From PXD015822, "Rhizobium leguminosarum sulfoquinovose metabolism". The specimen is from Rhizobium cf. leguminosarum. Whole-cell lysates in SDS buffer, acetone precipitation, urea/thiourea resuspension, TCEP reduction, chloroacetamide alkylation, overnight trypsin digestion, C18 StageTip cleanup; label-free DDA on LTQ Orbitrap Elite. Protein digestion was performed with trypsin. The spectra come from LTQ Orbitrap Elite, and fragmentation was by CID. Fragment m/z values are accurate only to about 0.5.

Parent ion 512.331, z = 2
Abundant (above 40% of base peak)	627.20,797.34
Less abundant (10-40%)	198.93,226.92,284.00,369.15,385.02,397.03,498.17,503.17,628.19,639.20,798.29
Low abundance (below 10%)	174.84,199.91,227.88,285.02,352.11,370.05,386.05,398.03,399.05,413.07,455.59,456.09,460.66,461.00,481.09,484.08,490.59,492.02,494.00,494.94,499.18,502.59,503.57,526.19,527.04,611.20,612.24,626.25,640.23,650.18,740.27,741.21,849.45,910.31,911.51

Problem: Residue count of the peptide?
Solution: 9 residues long.

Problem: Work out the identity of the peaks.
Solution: [(385.02, "y3 +PIR"), (498.17, "y4 +I"), (627.20, "y5 +E"), (740.27, "y6 +I"), (797.34, "y7 +G"), (910.31, "y8 +L"), (455.59, "y8 2+"), (226.92, "b2 +LL"), (284.00, "b3 +G"), (397.03, "b4 +I"), (526.19, "b5 +E"), (639.20, "b6 +I"), (198.93, "a2"), (369.15, "a4"), (611.20, "a6"), (503.17, "precursor-H2O 2+"), (386.05, "y3 M+1"), (398.03, "b4 M+1"), (499.18, "y4 M+1"), (527.04, "b5 M+1"), (628.19, "y5 M+1"), (640.23, "b6 M+1"), (741.21, "y6 M+1"), (798.29, "y7 M+1")]

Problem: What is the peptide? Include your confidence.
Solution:
1. LLGIEIPIR, very strong, 99%

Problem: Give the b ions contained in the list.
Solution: b2, b3, b4, b5 and b6.

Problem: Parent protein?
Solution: NADH-quinone oxidoreductase subunit D (nuoD, B5ZYL5, Rhizobium leguminosarum), residues 87 to 95 (not unique: other genes encoding it, 1).